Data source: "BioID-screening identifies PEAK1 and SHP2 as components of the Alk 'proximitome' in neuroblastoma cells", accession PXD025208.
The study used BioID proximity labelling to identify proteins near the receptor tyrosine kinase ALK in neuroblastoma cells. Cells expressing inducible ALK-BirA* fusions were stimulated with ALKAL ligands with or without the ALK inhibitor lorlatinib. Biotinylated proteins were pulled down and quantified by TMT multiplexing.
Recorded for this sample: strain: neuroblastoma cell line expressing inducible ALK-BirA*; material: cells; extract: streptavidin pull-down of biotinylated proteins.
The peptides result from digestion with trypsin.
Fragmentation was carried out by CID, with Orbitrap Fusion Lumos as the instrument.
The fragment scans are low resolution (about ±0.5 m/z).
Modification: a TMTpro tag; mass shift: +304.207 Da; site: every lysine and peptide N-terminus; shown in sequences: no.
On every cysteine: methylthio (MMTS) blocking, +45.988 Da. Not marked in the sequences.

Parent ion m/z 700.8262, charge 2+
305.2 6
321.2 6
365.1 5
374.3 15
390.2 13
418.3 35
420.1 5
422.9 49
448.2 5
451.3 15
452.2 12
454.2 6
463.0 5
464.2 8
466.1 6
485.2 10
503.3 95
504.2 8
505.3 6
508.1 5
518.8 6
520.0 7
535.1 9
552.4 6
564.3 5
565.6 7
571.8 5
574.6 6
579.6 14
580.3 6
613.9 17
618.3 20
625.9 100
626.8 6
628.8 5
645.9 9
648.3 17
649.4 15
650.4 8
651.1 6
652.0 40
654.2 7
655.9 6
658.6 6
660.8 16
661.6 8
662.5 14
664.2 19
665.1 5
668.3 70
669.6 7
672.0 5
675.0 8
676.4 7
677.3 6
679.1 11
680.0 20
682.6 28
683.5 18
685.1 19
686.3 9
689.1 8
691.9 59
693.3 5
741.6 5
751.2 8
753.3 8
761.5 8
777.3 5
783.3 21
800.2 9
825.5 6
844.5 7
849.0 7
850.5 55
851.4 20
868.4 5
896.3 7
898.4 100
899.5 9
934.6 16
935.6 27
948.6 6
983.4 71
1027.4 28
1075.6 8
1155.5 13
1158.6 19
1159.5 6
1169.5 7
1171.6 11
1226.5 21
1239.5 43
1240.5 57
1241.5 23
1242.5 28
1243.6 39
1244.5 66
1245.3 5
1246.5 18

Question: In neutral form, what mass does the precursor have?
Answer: M = (m/z − 1.00728) × 2 = 1399.638 Da.

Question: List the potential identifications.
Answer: ISCEDEQAR
Conf.: 99%

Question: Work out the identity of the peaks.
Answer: 374.3 (y(3)) | 503.3 (y(4)) | 618.3 (y(5)) | 896.3 (y(7)) | 983.4 (y(8)) | 418.3 (b(1)) | 505.3 (b(2)) | 654.2 (b(3)) | 783.3 (b(4)) | 898.4 (b(5)) | 1027.4 (b(6)) | 1155.5 (b(7)) | 1226.5 (b(8)) | 485.2 (y(4)-H2O) | 390.2 (a(1)) | 691.9 (prec-H2O++) | 504.2 (y(4) isotope) | 899.5 (b(5) isotope)